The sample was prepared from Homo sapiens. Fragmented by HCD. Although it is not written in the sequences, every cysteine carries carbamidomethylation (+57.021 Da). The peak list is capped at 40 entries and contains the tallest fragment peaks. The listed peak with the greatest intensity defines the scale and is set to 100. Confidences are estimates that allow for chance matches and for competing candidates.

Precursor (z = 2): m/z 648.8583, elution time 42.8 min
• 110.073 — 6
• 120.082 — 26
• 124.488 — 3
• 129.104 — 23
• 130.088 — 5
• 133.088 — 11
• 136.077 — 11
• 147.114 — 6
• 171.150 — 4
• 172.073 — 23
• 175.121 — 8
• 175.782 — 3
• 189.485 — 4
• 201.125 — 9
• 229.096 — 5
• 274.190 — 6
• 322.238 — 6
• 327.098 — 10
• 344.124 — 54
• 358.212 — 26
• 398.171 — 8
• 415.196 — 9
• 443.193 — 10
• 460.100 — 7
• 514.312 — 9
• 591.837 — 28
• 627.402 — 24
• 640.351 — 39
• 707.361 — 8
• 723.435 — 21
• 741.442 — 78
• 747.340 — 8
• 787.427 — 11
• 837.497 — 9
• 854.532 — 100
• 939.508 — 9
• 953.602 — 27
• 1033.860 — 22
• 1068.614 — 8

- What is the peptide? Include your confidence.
  #1 NGGDVINLRPNK: 99%

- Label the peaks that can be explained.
  y1-H2O = 129.104, y1-NH3 = 130.088, y1 = 147.114, b2 = 172.073, b3 = 229.096, b4-NH3 = 327.098, b4 = 344.124, y3 = 358.212, a5 = 415.196, b5 = 443.193, y4 = 514.312, y11++ = 591.837, y5 = 627.402, precursor-NH3++ = 640.351, y6 = 741.442, y7-NH3 = 837.497, y7 = 854.532, b9 = 939.508, y8 = 953.602, y9 = 1068.614

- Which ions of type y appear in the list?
  y1, y3, y4, y5, y6, y7, y8, y9 and y11.